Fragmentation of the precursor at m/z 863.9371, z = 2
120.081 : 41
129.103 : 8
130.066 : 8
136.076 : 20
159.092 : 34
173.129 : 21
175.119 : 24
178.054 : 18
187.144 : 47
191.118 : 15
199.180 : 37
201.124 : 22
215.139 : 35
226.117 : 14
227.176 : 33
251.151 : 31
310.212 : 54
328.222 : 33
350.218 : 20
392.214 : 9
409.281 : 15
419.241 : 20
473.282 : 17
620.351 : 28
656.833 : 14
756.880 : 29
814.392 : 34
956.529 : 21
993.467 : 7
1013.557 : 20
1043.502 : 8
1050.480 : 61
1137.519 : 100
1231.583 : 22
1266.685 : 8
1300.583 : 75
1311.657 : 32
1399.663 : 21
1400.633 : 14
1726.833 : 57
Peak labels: y10 1137.519, y11 1300.583, y9 1050.480, b3-H2O 310.212, int LT-CO 187.144, imm(F) 120.081, a2 199.180, int LT 215.139, b3 328.222, b2 227.176, y5 620.351, y1 175.119, int TV 201.124, int TV-CO 173.129, y12 1399.663, imm(Y) 136.076, y4 473.282, b4-H2O 409.281, y8 993.467
Proposed peptide: LLTVYSGEEDFGLQR (0.99)
Elemental formula: C77H119N19O26
Theoretical neutral mass: 1725.8574 Da
Intensity explained: 61%
Bond coverage: 9 of 14
Protein match: Protein unc-45 homolog B (NEMVEDRAFT_v1g146974, A7T5P6)
Protein positions: 78-92
Measured neutral mass: 1725.860 Da

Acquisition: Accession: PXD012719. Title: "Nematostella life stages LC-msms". Species sampled: Nematostella vectensis. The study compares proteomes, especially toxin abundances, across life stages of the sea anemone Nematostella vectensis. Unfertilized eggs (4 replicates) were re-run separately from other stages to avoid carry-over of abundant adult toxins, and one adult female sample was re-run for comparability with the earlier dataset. The protein sample was treated with trypsin for digestion. What were the spectra measured on? Q Exactive. The peak lists were processed by MaxQuant, which moves fragments of known charge to their 1+ m/z.